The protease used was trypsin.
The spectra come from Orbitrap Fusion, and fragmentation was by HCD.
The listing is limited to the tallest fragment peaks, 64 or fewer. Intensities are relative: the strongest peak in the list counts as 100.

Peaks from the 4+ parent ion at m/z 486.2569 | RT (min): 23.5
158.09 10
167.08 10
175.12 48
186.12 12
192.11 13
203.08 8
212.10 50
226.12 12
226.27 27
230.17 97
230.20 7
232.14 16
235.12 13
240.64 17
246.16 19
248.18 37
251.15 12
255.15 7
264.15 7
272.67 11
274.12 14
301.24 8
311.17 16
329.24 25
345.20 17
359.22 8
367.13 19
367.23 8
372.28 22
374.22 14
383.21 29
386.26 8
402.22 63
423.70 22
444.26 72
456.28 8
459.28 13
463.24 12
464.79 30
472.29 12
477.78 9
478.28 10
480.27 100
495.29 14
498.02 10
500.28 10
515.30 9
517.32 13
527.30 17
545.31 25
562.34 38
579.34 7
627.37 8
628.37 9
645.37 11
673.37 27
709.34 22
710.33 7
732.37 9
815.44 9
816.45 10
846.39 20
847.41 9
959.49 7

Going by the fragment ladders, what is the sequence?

Precursor: m/z 486.2569; charge: 4+; neutral mass: 1940.998 Da.

Start at 19.018 (water plus a proton) and follow the y series from the C-terminus:
y1 175.12: +156.10 = R
y2 246.16: +71.04 = A
y3 383.21: +137.05 = H
y4 480.27: +97.06 = P
y6 709.34: +229.07 = a gap that could be D + N
y7 846.39: +137.05 = H
y8 959.49: +113.10 = L/I
From the last y ion up to MH+: 982.52 = a gap, not read here

b series, N-terminal end first, starting from the mass of a proton (1.007):
b1 329.24: +328.23 = V with the terminal +229.16
b2 444.26: +115.02 = D
b3 545.31: +101.05 = T
b4 673.37: +128.06 = Q

Given the precursor mass, the b ion at 673.37 and the y ion at 959.49 break bonds that are 310.15 apart: a gap, not read here

Result: [+229.1629]-VDTQ{310.15}LH{229.07}PHAR, incomplete where a mass is shown. L stands for leucine or isoleucine, which have the same mass.

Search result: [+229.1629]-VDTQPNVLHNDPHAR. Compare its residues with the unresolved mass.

310.15: PNV, 310.164 by calculation
229.07: ND, 229.070 by calculation
Peptide mass: 1941.002 Da (calculated).

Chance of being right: 0.99
Marked peaks:
- y(1)-17, 158.09
- y(1), 175.12
- y(3)^2, 192.11
- int. PN, 212.10
- int. QP, 226.12
- tag ion, 230.17
- int. PH, 235.12
- y(4)^2, 240.64
- y(2), 246.16
- int. LH, 251.15
- a(1), 301.24
- int. PNV, 311.17
- b(1), 329.24
- int. HND, 367.13
- y(3), 383.21
- y(7)^2, 423.70
- b(2), 444.26
- y(4)-17, 463.24
- y(4), 480.27
- a(3), 517.32
- b(3)-18, 527.30
- b(3), 545.31
- a(4), 645.37
- b(4), 673.37
- y(6), 709.34
- y(7), 846.39
- y(8), 959.49